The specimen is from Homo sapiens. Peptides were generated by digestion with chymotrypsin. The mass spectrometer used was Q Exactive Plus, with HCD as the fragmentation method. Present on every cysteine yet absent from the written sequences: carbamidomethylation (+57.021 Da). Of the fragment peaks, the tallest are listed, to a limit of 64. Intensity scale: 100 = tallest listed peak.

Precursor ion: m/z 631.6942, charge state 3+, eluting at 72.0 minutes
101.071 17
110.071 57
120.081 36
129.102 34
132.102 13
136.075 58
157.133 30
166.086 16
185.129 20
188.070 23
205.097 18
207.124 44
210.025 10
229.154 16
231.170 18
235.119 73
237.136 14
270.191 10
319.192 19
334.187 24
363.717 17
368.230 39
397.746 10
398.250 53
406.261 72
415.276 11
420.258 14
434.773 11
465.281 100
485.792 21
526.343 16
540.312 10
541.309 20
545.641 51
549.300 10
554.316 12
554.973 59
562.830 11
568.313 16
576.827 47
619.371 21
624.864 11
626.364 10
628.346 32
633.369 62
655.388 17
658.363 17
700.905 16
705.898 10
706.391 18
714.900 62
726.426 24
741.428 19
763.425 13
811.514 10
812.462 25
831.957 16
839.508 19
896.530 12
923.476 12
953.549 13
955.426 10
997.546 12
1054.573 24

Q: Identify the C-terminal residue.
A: Leucine or isoleucine (L/I)

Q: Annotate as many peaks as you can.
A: 132.102 is y1; 231.170 is y2; 368.230 is y3; 465.281 is y4; 628.346 is y5; 741.428 is y6; 812.462 is y7; 997.546 is y9; 1054.573 is y10; 270.191 is b2; 398.250 is b3; 526.343 is b4; 655.388 is b5; 726.426 is b6; 363.717 is b6(2+); 839.508 is b7; 420.258 is b7(2+); 896.530 is b8; 953.549 is b9; 541.309 is b10(2+); 576.827 is b11(2+); 633.369 is b12(2+); 714.900 is b13(2+); 763.425 is b14(2+); 831.957 is b15(2+); 319.192 is b5-H2O(2+); 568.313 is b11-NH3(2+); 705.898 is b13-H2O(2+); 706.391 is b13-NH3(2+); 811.514 is a7; 157.133 is int AL-CO; 185.129 is int AL; 207.124 is int PH-CO; 235.119 is int PH; 237.136 is int HV; 334.187 is int PHV; 101.071 is immonium Q; 110.071 is immonium H; 136.075 is immonium Y

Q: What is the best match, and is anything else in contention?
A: RIQKEALGGQALYPHVL (very high)

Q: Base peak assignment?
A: The ion y4 gives the peak at m/z 465.281; it corresponds to the last 4 residues (PHVL), charge 1+.

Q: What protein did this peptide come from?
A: Heterogeneous nuclear ribonucleoprotein U-like protein 1 (HNRNPUL1, Q9BUJ2), residues 357 to 373.

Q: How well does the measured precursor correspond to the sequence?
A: Compared with the calculated m/z (631.6950), the error amounts to -1.3 ppm.